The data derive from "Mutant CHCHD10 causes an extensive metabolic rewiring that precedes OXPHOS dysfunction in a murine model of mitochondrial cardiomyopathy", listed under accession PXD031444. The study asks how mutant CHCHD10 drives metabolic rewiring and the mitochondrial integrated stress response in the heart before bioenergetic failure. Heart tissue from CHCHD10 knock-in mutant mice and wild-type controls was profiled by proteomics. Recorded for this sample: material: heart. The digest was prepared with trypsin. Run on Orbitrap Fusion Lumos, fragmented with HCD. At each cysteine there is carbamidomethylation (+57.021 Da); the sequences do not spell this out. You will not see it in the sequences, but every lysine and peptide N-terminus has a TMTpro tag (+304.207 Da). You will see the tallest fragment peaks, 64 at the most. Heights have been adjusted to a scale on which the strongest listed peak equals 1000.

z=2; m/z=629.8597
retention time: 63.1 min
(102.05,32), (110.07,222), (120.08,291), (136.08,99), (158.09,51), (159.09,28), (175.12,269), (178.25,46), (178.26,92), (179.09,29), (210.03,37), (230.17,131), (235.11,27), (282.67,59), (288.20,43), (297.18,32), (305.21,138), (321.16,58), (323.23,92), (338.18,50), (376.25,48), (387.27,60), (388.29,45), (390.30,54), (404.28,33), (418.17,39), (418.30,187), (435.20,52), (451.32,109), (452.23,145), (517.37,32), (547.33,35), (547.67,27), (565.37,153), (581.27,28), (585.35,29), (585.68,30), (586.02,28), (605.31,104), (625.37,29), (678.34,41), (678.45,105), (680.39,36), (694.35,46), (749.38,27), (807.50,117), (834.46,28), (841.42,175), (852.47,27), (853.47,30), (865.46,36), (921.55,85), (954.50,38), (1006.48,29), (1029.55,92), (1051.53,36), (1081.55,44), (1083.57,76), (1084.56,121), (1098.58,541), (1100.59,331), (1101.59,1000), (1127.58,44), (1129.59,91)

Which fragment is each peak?
175.12 = y1+ +R, 338.18 = y2+ +Y, 452.23 = y3+ +N, 581.27 = y4+ +E, 694.35 = y5+ +L, 841.42 = y6+ +F, 418.30 = b1+ +I, 565.37 = b2+ +F, 678.45 = b3+ +L, 807.50 = b4+ +E, 921.55 = b5+ +N, 158.09 = y1-NH3+, 321.16 = y2-NH3+, 435.20 = y3-NH3+, 390.30 = a1+, 102.05 = immonium E, 120.08 = immonium F, 136.08 = immonium Y, 305.21 = intact tag

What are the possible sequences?
IFLENYR (prob. 99%)